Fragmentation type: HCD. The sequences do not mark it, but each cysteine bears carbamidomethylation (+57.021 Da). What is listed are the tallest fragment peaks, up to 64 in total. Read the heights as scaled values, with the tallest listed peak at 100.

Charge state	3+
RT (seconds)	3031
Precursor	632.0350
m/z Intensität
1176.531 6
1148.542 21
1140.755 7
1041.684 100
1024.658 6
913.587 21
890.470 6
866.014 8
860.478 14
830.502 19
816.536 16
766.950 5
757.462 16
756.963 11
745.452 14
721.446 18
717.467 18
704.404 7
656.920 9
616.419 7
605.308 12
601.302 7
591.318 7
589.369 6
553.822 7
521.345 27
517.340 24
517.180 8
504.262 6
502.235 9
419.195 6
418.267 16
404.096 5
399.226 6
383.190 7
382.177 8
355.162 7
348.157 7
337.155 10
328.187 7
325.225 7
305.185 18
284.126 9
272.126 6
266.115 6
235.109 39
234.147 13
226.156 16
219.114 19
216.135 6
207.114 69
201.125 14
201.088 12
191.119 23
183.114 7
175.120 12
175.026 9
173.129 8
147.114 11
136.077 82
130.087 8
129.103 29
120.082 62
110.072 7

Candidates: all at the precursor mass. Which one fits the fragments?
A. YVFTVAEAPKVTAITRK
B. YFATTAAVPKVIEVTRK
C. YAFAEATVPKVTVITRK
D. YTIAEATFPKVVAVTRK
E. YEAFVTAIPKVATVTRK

Selected: C, YAFAEATVPKVTVITRK.

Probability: 99%
Ions assigned:
F immonium: 120.082
y1-H2O: 129.103
y1-NH3: 130.087
Y immonium: 136.077
y1: 147.114
int TV-CO: 173.129
int TV-H2O: 183.114
int AF-CO: 191.119
int AE: 201.088
int TV: 201.125
a2: 207.114
int AF: 219.114
int PK: 226.156
b2: 235.109
int AEA: 272.126
int VPK: 325.225
int FAE: 348.157
b3: 382.177
int AFAE: 419.195
y9++: 521.345
y5: 616.419
y12++: 656.920
y6: 717.467
y13++: 721.446
y14++: 756.963
y14++ M+1: 757.462
y7: 816.536
y15++: 830.502
y16++: 866.014
y9-NH3: 1024.658
y9: 1041.684
y10: 1140.755